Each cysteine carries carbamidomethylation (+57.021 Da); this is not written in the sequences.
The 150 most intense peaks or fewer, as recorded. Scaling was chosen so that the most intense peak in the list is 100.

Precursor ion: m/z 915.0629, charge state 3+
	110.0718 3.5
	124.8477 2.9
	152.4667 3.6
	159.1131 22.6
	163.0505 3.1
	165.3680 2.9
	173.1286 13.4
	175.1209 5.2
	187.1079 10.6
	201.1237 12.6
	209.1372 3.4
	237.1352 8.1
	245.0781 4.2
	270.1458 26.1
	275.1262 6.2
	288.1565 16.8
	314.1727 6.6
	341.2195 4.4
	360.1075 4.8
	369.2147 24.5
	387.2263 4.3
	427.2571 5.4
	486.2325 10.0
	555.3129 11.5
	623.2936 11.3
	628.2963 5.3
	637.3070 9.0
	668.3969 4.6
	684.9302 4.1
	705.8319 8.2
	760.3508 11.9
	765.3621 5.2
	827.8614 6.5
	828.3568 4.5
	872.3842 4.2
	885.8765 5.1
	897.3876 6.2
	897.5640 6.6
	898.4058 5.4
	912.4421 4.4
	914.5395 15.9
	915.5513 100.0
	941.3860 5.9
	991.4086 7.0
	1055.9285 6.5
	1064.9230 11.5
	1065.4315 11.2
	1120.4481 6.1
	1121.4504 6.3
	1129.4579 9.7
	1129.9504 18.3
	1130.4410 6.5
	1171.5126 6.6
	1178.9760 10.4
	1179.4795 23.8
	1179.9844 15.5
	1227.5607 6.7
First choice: SVTVVEDDEDEDGDDLLHHHHVSGS, 0.90
Formula: C112H167N33O48
Calculated mass: 2742.1641 Da
Explained intensity: 55%
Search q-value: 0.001
Protein's organism: Homo sapiens
Precursor neutral mass: 2742.167 Da
Residues the ladder does not order: S1-V2, V5-E6, D7-D10, E11-D12, G13-H18, H21-S25
Annotated peaks:
110.0718  Imm-H
159.1131  a2
173.1286  int. VT-CO
187.1079  b2
201.1237  int. VT
237.1352  int. HV
245.0781  int. ED
270.1458  b3-H2O
275.1262  int. HH
288.1565  b3
360.1075  int. EDD
369.2147  b4-H2O
387.2263  b4
486.2325  y5
623.2936  y6
705.8319  y13 2+
760.3508  y7
827.8614  y15 2+
828.3568  y15 2+ isotope
1055.9285  y19-H2O 2+
1064.9230  y19 2+
1065.4315  y19 2+ isotope
1120.4481  y20-H2O 2+
1129.4579  b20 2+
1129.9504  b20 2+ isotope
1178.9760  y21 2+
1179.4795  y21 2+ isotope
1179.9844  y21 2+ 2nd isotope

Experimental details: Species of origin: Homo sapiens. Sample conditions: strain: HCCLM3; material: cells; treatment: ionizing irradiation; extract: CRTC2 pull-down, tryptic digest. Peptides were produced with trypsin as the protease. Instrument used: Orbitrap Eclipse. Fragmentation used: HCD.